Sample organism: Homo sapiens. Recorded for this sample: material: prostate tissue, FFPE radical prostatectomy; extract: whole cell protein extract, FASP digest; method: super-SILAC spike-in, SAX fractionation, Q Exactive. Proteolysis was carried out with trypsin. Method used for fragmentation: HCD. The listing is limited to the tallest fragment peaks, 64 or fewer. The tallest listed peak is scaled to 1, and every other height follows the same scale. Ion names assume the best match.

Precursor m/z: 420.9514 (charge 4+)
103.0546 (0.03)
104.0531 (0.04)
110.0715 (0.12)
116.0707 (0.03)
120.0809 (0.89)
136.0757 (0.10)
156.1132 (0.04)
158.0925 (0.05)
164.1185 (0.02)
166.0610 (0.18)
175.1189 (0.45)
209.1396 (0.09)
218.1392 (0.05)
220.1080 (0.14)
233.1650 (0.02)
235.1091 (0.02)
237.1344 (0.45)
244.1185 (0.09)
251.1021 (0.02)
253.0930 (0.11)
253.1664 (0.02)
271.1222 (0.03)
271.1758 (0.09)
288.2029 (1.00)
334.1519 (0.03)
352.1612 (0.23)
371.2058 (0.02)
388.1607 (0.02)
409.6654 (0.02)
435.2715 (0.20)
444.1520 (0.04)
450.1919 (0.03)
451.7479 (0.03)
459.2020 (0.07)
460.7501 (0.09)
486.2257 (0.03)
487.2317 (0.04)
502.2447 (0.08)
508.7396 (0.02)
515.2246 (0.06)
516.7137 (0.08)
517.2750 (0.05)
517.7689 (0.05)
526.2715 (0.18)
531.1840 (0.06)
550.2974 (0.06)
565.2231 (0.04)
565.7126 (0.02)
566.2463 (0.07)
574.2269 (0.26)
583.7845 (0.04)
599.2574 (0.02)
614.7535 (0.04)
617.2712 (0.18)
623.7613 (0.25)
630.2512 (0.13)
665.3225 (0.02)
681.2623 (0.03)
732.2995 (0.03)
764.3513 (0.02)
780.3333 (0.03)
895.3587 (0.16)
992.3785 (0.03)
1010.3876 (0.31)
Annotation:
175.1189: y1 +R
288.2029: y2 +L
435.2715: y3 +F
218.1392: y3++
550.2974: y4 +D
665.3225: y5 +D
460.7501: y7++ +RV
526.2715: y8++ +M
583.7845: y9++ +D
237.1344: b2 +VH
352.1612: b3 +D
515.2246: b4 +Y
630.2512: b5 +D
459.2020: b7++ +MR
508.7396: b8++ +V
566.2463: b9++ +D
623.7613: b10++ +D
158.0925: y1-NH3
271.1758: y2-NH3
451.7479: y7-H2O++
334.1519: b3-H2O
450.1919: b7-H2O++
614.7535: b10-H2O++
209.1396: a2
487.2317: a4
253.0930: int(HD)
371.2058: int(RVD)
502.2447: int(DMRV)
531.1840: int(HDYD)
104.0531: M immonium
110.0715: H immonium
120.0809: F immonium
136.0757: Y immonium
Peptide: VHDYDMRVDDFLR (high)
Chemical formula: C73H109N21O23S
Precursor mass error: +2.3 ppm
Bonds covered: 11 of 12
Source protein: YTH domain-containing protein 1 (YTHDC1, Q96MU7)
Protein positions: 653-665
Organism: Homo sapiens